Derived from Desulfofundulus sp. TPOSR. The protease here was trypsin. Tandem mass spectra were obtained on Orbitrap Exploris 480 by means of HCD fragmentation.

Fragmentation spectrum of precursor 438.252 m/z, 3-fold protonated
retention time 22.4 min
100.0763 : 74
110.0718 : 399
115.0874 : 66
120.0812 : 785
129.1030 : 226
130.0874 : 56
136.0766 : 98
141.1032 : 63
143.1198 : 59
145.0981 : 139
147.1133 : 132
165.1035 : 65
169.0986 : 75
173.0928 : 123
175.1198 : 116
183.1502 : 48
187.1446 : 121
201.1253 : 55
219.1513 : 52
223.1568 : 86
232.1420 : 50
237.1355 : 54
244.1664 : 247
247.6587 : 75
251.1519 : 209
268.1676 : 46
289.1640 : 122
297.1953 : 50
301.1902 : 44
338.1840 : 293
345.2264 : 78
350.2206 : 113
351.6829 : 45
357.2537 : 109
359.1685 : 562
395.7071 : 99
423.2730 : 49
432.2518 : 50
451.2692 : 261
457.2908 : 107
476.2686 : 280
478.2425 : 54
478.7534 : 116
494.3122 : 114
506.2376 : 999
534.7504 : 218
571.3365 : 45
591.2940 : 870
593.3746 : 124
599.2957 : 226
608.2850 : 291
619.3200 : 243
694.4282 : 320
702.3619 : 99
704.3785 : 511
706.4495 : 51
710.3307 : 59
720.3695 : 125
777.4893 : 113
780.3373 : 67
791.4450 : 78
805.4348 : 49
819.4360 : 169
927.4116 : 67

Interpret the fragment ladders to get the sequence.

Precursor m/z 438.252 at 3+ works out to 1311.734 Da neutral mass.

From the C-terminus, the y series, with water plus one proton (19.018) as its origin:
y1 147.1133: +128.0955 = K
y2 244.1664: +97.0531 = P
y3 357.2537: +113.0873 = L/I
y4 494.3122: +137.0585 = H
y5 593.3746: +99.0624 = V
y6 694.4282: +101.0536 = T
Subtracting the last y ion from MH+: 618.31 = an unresolved gap

The b series goes from the N-terminus, and its starting value is a proton (1.007):
b ion 359.1685: +358.1612 = an unresolved gap
b ion 506.2376: +147.0691 = F
b ion 619.3200: +113.0824 = L/I
b ion 720.3695: +101.0495 = T
b ion 819.4360: +99.0665 = V

These singly charged ions give only part of the sequence: <358.1612>FLTVHLPK. Any L could be I.

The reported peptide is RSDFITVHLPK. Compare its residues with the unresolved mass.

358.1612 Da is RSD, whose residues add up to 358.160.
Calculated mass 1311.730 Da; observed 1311.734 Da.

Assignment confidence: 99%
Fragment annotation:
| m/z | ion |
|---|---|
| 110.0718 | imm. H |
| 120.0812 | imm. F |
| 129.1030 | y1-18 |
| 130.0874 | y1-17 |
| 147.1133 | y1 |
| 201.1253 | internal TV |
| 223.1568 | internal HL-28 |
| 237.1355 | internal VH |
| 244.1664 | y2 |
| 247.6587 | y4(2+) |
| 251.1519 | internal HL |
| 297.1953 | y5(2+) |
| 338.1840 | internal TVH |
| 350.2206 | internal VHL |
| 351.6829 | b6-18(2+) |
| 357.2537 | y3 |
| 359.1685 | b3 |
| 432.2518 | precursor-18(3+) |
| 451.2692 | internal ITVH |
| 478.2425 | a4 |
| 478.7534 | b8(2+) |
| 494.3122 | y4 |
| 506.2376 | b4 |
| 593.3746 | y5 |
| 619.3200 | b5 |
| 694.4282 | y6 |
| 702.3619 | b6-18 |
| 720.3695 | b6 |
| 791.4450 | a7 |
| 819.4360 | b7 |